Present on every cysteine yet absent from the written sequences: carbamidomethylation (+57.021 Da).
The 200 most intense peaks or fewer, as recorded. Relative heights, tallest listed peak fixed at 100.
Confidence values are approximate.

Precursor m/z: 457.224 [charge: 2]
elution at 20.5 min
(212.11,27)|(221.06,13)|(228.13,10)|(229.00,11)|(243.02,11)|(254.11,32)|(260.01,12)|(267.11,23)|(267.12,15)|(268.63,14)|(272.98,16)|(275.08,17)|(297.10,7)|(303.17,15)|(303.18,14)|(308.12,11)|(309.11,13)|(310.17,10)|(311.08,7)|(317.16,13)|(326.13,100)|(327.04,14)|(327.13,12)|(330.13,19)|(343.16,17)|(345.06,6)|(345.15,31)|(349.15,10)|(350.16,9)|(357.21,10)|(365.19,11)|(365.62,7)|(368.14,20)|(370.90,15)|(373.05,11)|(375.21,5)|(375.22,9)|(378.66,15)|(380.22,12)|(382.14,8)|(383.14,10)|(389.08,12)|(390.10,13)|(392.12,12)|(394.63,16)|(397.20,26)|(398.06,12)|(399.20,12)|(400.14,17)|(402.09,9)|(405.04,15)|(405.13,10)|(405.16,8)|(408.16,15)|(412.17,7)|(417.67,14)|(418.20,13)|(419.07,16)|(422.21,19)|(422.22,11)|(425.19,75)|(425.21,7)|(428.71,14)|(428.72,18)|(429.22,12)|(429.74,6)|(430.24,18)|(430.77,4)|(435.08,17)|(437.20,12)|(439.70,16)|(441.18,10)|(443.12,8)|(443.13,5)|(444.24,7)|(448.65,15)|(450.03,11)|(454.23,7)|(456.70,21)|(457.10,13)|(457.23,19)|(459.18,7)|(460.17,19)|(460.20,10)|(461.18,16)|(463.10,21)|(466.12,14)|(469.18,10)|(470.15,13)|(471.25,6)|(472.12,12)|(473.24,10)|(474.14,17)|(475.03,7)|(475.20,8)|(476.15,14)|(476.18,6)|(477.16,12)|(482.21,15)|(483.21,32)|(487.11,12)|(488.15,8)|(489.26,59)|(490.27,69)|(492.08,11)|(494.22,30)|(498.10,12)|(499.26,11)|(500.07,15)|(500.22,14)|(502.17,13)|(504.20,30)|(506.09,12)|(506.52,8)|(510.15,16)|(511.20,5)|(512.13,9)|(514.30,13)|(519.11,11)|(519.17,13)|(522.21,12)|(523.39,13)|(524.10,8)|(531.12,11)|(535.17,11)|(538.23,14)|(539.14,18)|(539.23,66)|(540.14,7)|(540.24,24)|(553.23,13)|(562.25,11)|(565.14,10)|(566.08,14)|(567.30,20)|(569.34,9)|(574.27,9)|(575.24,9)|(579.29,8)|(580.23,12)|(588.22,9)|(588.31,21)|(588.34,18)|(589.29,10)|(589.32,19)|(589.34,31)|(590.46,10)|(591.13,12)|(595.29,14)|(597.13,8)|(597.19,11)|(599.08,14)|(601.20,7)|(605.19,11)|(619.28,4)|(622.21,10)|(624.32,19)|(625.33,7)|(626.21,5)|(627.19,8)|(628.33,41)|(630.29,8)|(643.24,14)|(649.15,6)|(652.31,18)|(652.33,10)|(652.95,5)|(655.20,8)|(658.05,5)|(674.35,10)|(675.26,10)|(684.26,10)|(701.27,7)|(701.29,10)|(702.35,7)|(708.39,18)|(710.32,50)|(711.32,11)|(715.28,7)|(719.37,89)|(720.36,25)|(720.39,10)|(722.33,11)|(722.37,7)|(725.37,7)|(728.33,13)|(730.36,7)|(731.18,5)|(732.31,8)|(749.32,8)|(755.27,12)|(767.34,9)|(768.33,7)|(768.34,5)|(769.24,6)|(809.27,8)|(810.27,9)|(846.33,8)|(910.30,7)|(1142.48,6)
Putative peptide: GHMVNLDK (0.99)
PTMs: none; Molecular formula: C38H64N12O12S; Calculated mass: 912.4487 Da; Share of listed intensity explained: 25%; Backbone bonds with an ion: 7 of 7; Neutral mass: 912.433 Da
Assigned peaks:
375.22 → y3
489.26 → y4
588.34 → y5
719.37 → y6
428.72 → y7++
326.13 → b3
425.19 → b4
539.23 → b5
652.31 → b6
767.34 → b7
357.21 → y3-H2O
471.25 → y4-H2O
702.35 → y6-NH3
308.12 → b3-H2O
522.21 → b5-NH3
749.32 → b7-H2O
397.20 → a4
624.32 → a6
457.23 → precursor++
343.16 → internal-NLD
345.15 → internal-MVN
482.21 → internal-HMVN
429.22 → y7++ isotope
540.24 → b5 isotope
625.33 → a6 isotope
720.36 → y6 isotope
768.34 → b7 isotope

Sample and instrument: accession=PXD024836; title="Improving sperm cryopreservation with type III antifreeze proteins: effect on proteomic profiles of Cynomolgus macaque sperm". Digestion enzyme: trypsin. Measured on timsTOF Pro.